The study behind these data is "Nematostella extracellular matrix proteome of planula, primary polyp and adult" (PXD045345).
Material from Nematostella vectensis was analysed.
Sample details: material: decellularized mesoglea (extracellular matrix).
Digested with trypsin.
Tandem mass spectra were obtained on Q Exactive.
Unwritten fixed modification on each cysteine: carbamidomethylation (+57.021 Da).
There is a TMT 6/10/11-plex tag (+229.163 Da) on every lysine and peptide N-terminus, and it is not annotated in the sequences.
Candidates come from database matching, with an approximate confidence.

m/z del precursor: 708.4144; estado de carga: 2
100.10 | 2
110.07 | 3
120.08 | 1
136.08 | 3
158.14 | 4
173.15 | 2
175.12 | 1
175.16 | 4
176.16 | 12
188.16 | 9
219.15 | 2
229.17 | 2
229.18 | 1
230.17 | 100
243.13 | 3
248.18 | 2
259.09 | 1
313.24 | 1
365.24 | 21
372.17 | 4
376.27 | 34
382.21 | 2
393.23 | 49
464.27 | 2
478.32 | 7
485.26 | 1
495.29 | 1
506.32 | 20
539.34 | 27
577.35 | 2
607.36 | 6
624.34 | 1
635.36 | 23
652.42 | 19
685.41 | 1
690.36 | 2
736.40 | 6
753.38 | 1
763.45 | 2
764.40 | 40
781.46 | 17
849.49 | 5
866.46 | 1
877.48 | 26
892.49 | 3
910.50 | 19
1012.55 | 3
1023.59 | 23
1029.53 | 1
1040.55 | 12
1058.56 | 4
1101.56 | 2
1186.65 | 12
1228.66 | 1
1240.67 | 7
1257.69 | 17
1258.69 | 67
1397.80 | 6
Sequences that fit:
1) YLEEIYK	0.50
2) YLEELYK	0.50
Mass alone cannot separate the I and L versions.
Measured neutral mass: 1414.814 Da
Peaks accounted for under the best match:
| m/z | ion |
|---|---|
| 230.17 | intact tag |
| 393.23 | b1 |
| 764.40 | b4 |
| 376.27 | y1 |
| 539.34 | y2 |
| 877.48 | b5 |
| 635.36 | b3 |
| 1023.59 | y6 |
| 365.24 | a1 |
| 506.32 | b2 |
| 652.42 | y3 |
| 910.50 | y5 |
| 781.46 | y4 |
| 1040.55 | b6 |
| 478.32 | a2 |
| 736.40 | a4 |
| 607.36 | a3 |
| 849.49 | a5 |
| 372.17 | int LEE |
| 136.08 | immonium Y |
| 1012.55 | a6 |
| 243.13 | int LE |
| 892.49 | y5-H2O |
| 763.45 | y4-H2O |
| 485.26 | int LEEI |
| 259.09 | int EE |